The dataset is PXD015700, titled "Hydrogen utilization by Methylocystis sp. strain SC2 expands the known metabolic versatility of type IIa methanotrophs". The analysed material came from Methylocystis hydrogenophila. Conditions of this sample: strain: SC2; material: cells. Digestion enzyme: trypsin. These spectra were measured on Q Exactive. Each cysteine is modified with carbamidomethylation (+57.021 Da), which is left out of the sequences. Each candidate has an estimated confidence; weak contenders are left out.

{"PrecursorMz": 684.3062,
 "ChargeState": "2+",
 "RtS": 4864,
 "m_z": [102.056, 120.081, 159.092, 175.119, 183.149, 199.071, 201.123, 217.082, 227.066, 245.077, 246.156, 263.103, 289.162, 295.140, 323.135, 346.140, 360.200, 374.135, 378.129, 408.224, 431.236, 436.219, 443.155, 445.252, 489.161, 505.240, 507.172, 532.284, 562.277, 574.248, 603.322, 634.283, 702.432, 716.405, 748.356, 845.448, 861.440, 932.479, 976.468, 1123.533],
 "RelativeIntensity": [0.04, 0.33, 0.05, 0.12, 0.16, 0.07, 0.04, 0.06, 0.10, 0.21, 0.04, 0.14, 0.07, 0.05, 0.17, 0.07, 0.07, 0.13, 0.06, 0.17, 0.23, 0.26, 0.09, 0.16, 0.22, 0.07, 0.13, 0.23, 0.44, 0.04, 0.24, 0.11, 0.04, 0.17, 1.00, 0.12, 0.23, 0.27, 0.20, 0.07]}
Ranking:
1. EDFDIWMANAR (secure)
Modified residues: none; Precursor mass error: +0.2 ppm; Residues the ladder does not order: E1-D2
Ion assignments: 175.119 y1, 246.156 y2, 360.200 y3, 431.236 y4, 562.277 y5, 748.356 y6, 861.440 y7, 976.468 y8, 1123.533 y9, 245.077 b2, 507.172 b4, 227.066 b2-H2O, 374.135 b3-H2O, 489.161 b4-H2O, 102.056 a1, 217.082 a2, 263.103 int(DF), 378.129 int(DFD), 120.081 immonium F, 159.092 immonium W